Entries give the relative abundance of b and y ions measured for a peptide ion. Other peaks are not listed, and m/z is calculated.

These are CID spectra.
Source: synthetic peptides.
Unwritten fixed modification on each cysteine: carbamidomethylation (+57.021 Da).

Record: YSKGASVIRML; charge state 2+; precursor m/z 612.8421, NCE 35
[
'251.103': 3.7 "b2"
'254.132': 1.6 "b5++"
'263.142': 2.0 "y2"
'297.648': 0.6 "b6++"
'316.202': 1.3 "y5++"
'347.182': 0.7 "b7++"
'359.718': 0.6 "y6++"
'379.198': 6.9 "b3"
'395.236': 2.4 "y7++"
'403.724': 1.0 "b8++"
'419.243': 13.7 "y3"
'436.219': 6.0 "b4"
'481.775': 16.4 "b9++"
'487.794': 86.8 "y9++"
'507.256': 14.1 "b5"
'531.310': 28.3 "y10++"
'532.328': 24.6 "y4"
'547.295': 35.2 "b10++"
'594.288': 45.0 "b6"
'631.396': 12.2 "y5"
'693.357': 7.8 "b7"
'718.428': 40.0 "y6"
'789.465': 16.0 "y7"
'806.441': 5.3 "b8"
'846.487': 100.0 "y8"
'962.542': 2.4 "b9"
'974.582': 6.9 "y9"
'1061.614': 1.6 "y10"
'1093.582': 3.2 "b10"
]

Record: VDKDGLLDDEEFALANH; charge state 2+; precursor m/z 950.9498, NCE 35
[
'270.120': 3.3 "y2"
'341.157': 14.2 "y3"
'343.198': 2.9 "b3"
'454.241': 16.0 "y4"
'458.225': 19.9 "b4"
'486.238': 0.4 "b9++"
'515.246': 4.2 "b5"
'523.233': 0.4 "y9++"
'525.278': 16.2 "y5"
'580.746': 0.4 "y10++"
'615.280': 0.3 "b11++"
'628.330': 29.0 "b6"
'637.288': 0.4 "y11++"
'672.346': 20.2 "y6"
'693.830': 0.5 "y12++"
'722.341': 1.2 "y13++"
'724.333': 4.8 "b13++"
'741.414': 35.9 "b7"
'779.855': 1.0 "y14++"
'780.875': 1.4 "b14++"
'801.389': 16.5 "y7"
'816.394': 1.5 "b15++"
'843.902': 100.0 "y15++"
'856.441': 47.2 "b8"
'873.415': 5.7 "b16++"
'901.416': 15.9 "y16++"
'930.432': 34.9 "y8"
'971.468': 28.1 "b9"
'1045.458': 58.1 "y9"
'1100.511': 12.0 "b10"
'1160.485': 83.9 "y10"
'1229.553': 22.3 "b11"
'1273.570': 75.4 "y11"
'1376.622': 19.1 "b12"
'1386.654': 9.4 "y12"
'1443.675': 40.3 "y13"
'1447.659': 25.4 "b13"
'1558.702': 19.3 "y14"
'1560.743': 35.3 "b14"
'1631.780': 25.2 "b15"
'1686.797': 1.0 "y15"
'1745.823': 30.3 "b16"
'1801.824': 0.1 "y16"
]

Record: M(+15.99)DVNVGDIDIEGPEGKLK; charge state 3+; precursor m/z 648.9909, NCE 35
[
'223.160': 0.1 "y4++"
'260.197': 0.6 "y2"
'263.070': 8.3 "b2"
'336.208': 0.9 "y6++"
'362.138': 16.6 "b3"
'364.719': 3.5 "y7++"
'388.292': 0.2 "y3"
'429.240': 1.3 "y8++"
'445.313': 1.8 "y4"
'476.181': 4.1 "b4"
'485.782': 8.2 "y9++"
'543.295': 2.6 "y10++"
'574.356': 1.2 "y5"
'575.249': 10.9 "b5"
'599.838': 6.8 "y11++"
'632.271': 1.9 "b6"
'657.351': 2.5 "y12++"
'671.409': 2.9 "y6"
'685.862': 41.5 "y13++"
'728.430': 8.0 "y7"
'735.396': 24.0 "y14++"
'747.298': 1.9 "b7"
'792.417': 100.0 "y15++"
'841.952': 44.9 "y16++"
'843.388': 6.0 "b16++"
'857.473': 5.4 "y8"
'860.382': 0.7 "b8"
'899.465': 14.5 "y17++"
'899.930': 14.5 "b17++"
'970.557': 1.9 "y9"
'975.409': 3.6 "b9"
'1085.584': 1.9 "y10"
'1088.493': 0.3 "b10"
'1198.668': 0.7 "y11"
'1217.535': 1.0 "b11"
'1313.695': 0.1 "y12"
'1370.716': 0.1 "y13"
'1371.610': 0.3 "b13"
'1557.674': 0.1 "b15"
]

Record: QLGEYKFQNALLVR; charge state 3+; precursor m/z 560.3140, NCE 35
[
'175.119': 1.1 "y1"
'194.139': 0.1 "y3++"
'242.150': 1.3 "b2"
'250.681': 0.7 "y4++"
'274.187': 2.8 "y2"
'299.171': 0.2 "b3"
'343.221': 0.9 "y6++"
'360.190': 0.1 "b6++"
'387.271': 11.8 "y3"
'407.251': 1.4 "y7++"
'428.214': 0.5 "b4"
'433.724': 1.0 "b7++"
'480.785': 3.5 "y8++"
'497.753': 8.4 "b8++"
'500.355': 16.7 "y4"
'544.832': 6.6 "y9++"
'554.775': 100.0 "b9++"
'571.393': 4.6 "y5"
'590.293': 1.0 "b10++"
'591.277': 0.4 "b5"
'626.364': 24.7 "y10++"
'646.835': 0.2 "b11++"
'685.436': 8.5 "y6"
'690.885': 1.7 "y11++"
'703.377': 2.7 "b12++"
'719.372': 34.7 "b6"
'719.396': 34.7 "y12++"
'752.912': 0.5 "b13++"
'775.938': 0.9 "y13++"
'813.494': 1.3 "y7"
'866.441': 0.7 "b7"
'960.562': 0.7 "y8"
'994.499': 0.4 "b8"
'1108.542': 0.3 "b9"
]

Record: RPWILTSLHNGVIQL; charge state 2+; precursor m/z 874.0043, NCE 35
[
'254.161': 1.2 "b2"
'260.160': 1.3 "y2"
'373.245': 4.6 "y3"
'440.240': 4.3 "b3"
'472.313': 2.5 "y4"
'529.334': 1.9 "y5"
'541.304': 0.6 "y10++"
'553.325': 7.7 "b4"
'609.841': 12.3 "b10++"
'638.352': 27.8 "b11++"
'643.377': 5.4 "y6"
'654.388': 3.8 "y12++"
'666.409': 2.8 "b5"
'687.886': 90.8 "b12++"
'744.428': 88.1 "b13++"
'767.456': 17.6 "b6"
'780.436': 22.0 "y7"
'795.954': 3.7 "y14++"
'808.457': 100.0 "b14++"
'967.572': 32.4 "b8"
'980.552': 5.2 "y9"
'1081.600': 3.7 "y10"
'1104.631': 17.0 "b9"
'1194.684': 4.3 "y11"
'1218.674': 7.0 "b10"
'1275.696': 2.0 "b11"
'1307.768': 2.2 "y12"
'1374.764': 10.1 "b12"
'1487.848': 9.5 "b13"
'1493.848': 3.5 "y13"
]

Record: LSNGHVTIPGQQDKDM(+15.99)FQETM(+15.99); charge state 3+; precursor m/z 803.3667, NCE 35
[
'255.127': 0.1 "b5++"
'267.101': 9.2 "y2"
'355.185': 0.2 "b7++"
'372.188': 0.4 "b4"
'396.144': 5.2 "y3"
'509.247': 2.3 "b5"
'524.202': 6.9 "y4"
'531.218': 0.1 "y8++"
'552.793': 2.0 "b11++"
'588.731': 1.2 "y9++"
'608.315': 7.1 "b6"
'616.823': 4.2 "b12++"
'652.760': 5.7 "y10++"
'671.271': 10.0 "y5"
'674.336': 2.8 "b13++"
'709.363': 5.4 "b7"
'716.790': 1.2 "y11++"
'738.384': 7.6 "b14++"
'793.827': 18.9 "y13++"
'795.897': 2.4 "b15++"
'818.306': 1.2 "y6"
'822.447': 42.9 "b8"
'850.369': 3.5 "y14++"
'869.415': 22.8 "b16++"
'900.893': 1.6 "y15++"
'919.500': 0.8 "b9"
'933.333': 3.5 "y7"
'942.949': 36.3 "b17++"
'950.427': 0.7 "y16++"
'976.521': 1.4 "b10"
'1006.978': 73.0 "b18++"
'1047.467': 1.3 "y18++"
'1061.428': 1.7 "y8"
'1071.500': 100.0 "b19++"
'1104.488': 8.1 "y19++"
'1104.580': 8.1 "b11"
'1122.024': 73.5 "b20++"
'1176.455': 2.9 "y9"
'1232.638': 1.4 "b12"
'1304.513': 1.0 "y10"
'1347.665': 1.0 "b13"
'1432.572': 0.1 "y11"
]